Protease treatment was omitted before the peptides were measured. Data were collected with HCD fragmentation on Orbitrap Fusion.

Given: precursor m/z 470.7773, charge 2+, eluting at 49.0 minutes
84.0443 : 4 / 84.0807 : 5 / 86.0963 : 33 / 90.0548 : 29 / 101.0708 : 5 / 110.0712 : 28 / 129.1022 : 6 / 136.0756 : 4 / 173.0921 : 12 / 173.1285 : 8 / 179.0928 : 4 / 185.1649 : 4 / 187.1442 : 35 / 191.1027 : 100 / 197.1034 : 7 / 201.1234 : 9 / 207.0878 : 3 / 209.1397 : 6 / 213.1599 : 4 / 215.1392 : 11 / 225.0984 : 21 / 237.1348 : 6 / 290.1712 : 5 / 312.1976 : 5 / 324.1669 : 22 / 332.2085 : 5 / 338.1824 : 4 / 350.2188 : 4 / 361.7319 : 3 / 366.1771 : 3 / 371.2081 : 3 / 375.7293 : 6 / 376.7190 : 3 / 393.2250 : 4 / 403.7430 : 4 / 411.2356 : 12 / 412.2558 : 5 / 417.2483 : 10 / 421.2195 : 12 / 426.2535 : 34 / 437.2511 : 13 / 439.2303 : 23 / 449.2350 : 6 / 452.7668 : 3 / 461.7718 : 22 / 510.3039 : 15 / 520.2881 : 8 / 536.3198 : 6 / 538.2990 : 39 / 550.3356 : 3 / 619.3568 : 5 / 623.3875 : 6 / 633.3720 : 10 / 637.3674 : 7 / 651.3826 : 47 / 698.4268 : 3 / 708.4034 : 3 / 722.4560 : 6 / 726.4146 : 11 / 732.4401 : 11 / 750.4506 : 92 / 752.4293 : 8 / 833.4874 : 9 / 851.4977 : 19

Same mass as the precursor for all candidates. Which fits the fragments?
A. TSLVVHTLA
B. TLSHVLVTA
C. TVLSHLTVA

Answer: B
The matched b and y ions number 4 for A, 12 for B and 9 for C.

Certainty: confident, 99%
Peak annotations: [(90.0548, "y1"), (191.1027, "y2"), (290.1712, "y3"), (726.4146, "y7"), (215.1392, "b2"), (439.2303, "b4"), (538.2990, "b5"), (651.3826, "b6"), (750.4506, "b7"), (375.7293, "b7++"), (851.4977, "b8"), (426.2535, "b8++"), (173.0921, "y2-H2O"), (708.4034, "y7-H2O"), (421.2195, "b4-H2O"), (520.2881, "b5-H2O"), (633.3720, "b6-H2O"), (732.4401, "b7-H2O"), (833.4874, "b8-H2O"), (417.2483, "b8-H2O++"), (187.1442, "a2"), (411.2356, "a4"), (510.3039, "a5"), (623.3875, "a6"), (722.4560, "a7"), (461.7718, "precursor-H2O++"), (173.1285, "int(LS-CO)"), (185.1649, "int(VL-CO)"), (197.1034, "int(SH-CO)"), (201.1234, "int(LS)"), (207.0878, "int(SH-H2O)"), (209.1397, "int(HV-CO)"), (213.1599, "int(VL)"), (225.0984, "int(SH)"), (237.1348, "int(HV)"), (324.1669, "int(SHV)"), (338.1824, "int(LSH)"), (350.2188, "int(HVL)"), (437.2511, "int(LSHV)"), (86.0963, "immonium L/I"), (110.0712, "immonium H")]